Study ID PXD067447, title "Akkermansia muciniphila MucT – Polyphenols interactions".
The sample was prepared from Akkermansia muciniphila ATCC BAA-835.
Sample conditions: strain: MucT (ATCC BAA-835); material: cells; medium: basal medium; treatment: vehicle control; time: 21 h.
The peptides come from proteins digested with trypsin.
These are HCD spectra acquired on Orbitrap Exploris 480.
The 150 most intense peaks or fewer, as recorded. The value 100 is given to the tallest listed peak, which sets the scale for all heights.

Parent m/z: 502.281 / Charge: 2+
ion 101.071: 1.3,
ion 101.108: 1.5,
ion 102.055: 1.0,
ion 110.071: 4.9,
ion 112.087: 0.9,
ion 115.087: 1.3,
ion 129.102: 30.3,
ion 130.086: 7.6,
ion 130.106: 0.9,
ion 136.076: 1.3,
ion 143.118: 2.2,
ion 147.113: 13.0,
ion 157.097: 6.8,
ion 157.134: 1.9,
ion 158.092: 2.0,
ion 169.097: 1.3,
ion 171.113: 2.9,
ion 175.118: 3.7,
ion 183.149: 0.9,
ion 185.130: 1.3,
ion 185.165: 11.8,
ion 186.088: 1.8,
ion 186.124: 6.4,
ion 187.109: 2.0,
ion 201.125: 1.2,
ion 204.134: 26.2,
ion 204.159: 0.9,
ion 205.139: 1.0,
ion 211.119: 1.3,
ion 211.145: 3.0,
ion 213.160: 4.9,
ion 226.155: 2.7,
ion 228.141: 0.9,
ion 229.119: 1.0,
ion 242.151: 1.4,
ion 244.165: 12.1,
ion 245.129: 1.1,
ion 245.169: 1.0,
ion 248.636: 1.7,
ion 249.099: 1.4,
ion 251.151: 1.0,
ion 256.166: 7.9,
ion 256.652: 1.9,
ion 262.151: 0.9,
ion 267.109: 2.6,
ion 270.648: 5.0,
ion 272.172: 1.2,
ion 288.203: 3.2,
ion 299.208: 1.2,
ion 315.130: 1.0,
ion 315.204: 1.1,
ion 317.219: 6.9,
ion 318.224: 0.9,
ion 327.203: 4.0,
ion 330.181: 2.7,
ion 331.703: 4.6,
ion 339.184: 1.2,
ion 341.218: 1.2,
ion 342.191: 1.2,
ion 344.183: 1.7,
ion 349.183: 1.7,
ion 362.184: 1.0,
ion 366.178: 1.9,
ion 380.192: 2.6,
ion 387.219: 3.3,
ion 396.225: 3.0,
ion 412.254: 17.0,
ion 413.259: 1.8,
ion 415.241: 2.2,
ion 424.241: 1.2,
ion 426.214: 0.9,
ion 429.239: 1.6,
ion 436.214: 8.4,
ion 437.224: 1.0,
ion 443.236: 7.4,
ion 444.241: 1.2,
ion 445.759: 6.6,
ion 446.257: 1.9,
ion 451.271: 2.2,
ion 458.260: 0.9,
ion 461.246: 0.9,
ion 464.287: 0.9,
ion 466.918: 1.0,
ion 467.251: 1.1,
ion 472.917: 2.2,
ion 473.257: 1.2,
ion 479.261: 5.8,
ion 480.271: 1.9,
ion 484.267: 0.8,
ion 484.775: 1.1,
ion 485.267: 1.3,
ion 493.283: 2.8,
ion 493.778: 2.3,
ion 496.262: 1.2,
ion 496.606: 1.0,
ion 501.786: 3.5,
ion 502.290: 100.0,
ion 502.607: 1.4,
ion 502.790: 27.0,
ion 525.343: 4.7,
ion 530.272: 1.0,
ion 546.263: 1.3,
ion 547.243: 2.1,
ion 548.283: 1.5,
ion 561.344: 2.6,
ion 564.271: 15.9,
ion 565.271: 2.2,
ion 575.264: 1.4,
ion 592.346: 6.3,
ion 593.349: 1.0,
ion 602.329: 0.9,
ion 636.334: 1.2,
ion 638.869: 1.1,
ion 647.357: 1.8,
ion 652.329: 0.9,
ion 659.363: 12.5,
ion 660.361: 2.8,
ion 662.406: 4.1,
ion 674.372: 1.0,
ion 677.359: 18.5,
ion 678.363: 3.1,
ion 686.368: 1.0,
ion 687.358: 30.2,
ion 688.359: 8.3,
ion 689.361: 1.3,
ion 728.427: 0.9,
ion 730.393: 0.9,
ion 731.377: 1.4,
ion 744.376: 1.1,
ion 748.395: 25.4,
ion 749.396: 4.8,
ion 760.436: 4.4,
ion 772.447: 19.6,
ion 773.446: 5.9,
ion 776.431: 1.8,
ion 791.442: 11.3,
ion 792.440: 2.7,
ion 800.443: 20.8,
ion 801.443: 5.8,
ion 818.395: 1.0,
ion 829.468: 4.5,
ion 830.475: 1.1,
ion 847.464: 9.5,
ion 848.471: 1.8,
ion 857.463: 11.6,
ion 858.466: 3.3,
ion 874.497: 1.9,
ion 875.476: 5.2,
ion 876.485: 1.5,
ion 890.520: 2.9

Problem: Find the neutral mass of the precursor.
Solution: 1002.547 Da [(m/z − 1.00728) × 2].

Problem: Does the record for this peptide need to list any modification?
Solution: None.

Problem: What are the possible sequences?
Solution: GVVALQSSSR, probability 99%

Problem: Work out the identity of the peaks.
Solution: 101.071 = imm. Q; 112.087 = imm. R-NH3; 129.102 = a2+; 130.106 = a2+ 13C; 157.097 = b2+; 158.092 = y1-NH3+; 175.118 = y1+; 256.166 = b3+; 262.151 = y2+; 299.208 = a4+; 327.203 = b4+; 339.184 = y6++; 349.183 = y3+; 412.254 = int. VALQ; 413.259 = int. VALQ 13C; 436.214 = y4+; 546.263 = y5-H2O+; 547.243 = y5-NH3+; 564.271 = y5+; 565.271 = y5+ 13C; 677.359 = y6+; 678.363 = y6+ 13C; 748.395 = y7+; 749.396 = y7+ 13C; 847.464 = y8+; 848.471 = y8+ 13C
Likely also present: ARNTPFLGK (2+), giving 147.113 = y1+; 204.134 = y2+; 317.219 = y3+; 342.191 = b3+; 443.236 = b4+; 464.287 = y4+; 687.358 = b6+; 776.431 = y7+; 800.443 = b7+; 857.463 = b8+